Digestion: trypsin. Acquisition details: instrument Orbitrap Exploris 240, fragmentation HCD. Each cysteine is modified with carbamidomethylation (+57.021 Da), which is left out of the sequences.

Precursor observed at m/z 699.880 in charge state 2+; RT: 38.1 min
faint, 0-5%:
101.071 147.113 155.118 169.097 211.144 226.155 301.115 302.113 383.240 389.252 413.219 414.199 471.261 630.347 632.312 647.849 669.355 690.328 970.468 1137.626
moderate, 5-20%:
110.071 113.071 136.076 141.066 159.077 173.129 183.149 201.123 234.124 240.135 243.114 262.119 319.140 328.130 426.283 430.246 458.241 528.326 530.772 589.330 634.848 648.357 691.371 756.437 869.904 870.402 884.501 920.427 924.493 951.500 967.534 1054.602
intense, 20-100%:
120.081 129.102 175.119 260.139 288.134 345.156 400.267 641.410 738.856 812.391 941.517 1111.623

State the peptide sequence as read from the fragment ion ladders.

The precursor's neutral mass is 1397.745 Da, given m/z 699.880 and charge 2+.

The y ions, taken from the C-terminus, build up from water plus a proton (19.018):
y1 175.119: +156.101 = R
y3 400.267: +225.148 = a gap that may be K + P (this step gives no order)
y4 528.326: +128.059 = Q
y5 641.410: +113.084 = L/I
y6 756.437: +115.027 = D
y7 884.501: +128.064 = Q
y8 941.517: +57.016 = G
y9 1054.602: +113.085 = L/I
y10 1111.623: +57.021 = G
What is left from the last y ion to MH+: 287.13 = a gap that may be M + R, or T + W (this step gives no order)

b series (read from the N-terminus; start 1.007, a proton):
b1 141.066: +140.059 = N with the terminal +26.02
b2 288.134: +147.068 = F
b3 345.156: +57.022 = G
b4 458.241: +113.085 = L/I

Combined: (+26.02)-NFGLGQDLQ[225.148 Da]R. These steps give only the mass of each gap. Each L may be isoleucine.

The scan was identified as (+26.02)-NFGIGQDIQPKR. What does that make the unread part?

PK weighs 225.148, for the gap of 225.148.
Peptide mass: 1397.742 Da (calculated).

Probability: 85%
Ion assignments:
| m/z | ion |
|---|---|
| 101.071 | imm Q |
| 113.071 | a1 |
| 120.081 | imm F |
| 141.066 | b1 |
| 175.119 | y1 |
| 226.155 | PK internal |
| 260.139 | a2 |
| 288.134 | b2 |
| 301.115 | GQD internal |
| 328.130 | b3-NH3 |
| 345.156 | b3 |
| 383.240 | y3-NH3 |
| 400.267 | y3 |
| 414.199 | IGQD internal |
| 430.246 | a4 |
| 458.241 | b4 |
| 471.261 | y8(2+) |
| 528.326 | y4 |
| 641.410 | y5 |
| 691.371 | precursor-NH3(2+) |
| 756.437 | y6 |
| 884.501 | y7 |
| 924.493 | y8-NH3 |
| 941.517 | y8 |
| 1054.602 | y9 |
| 1111.623 | y10 |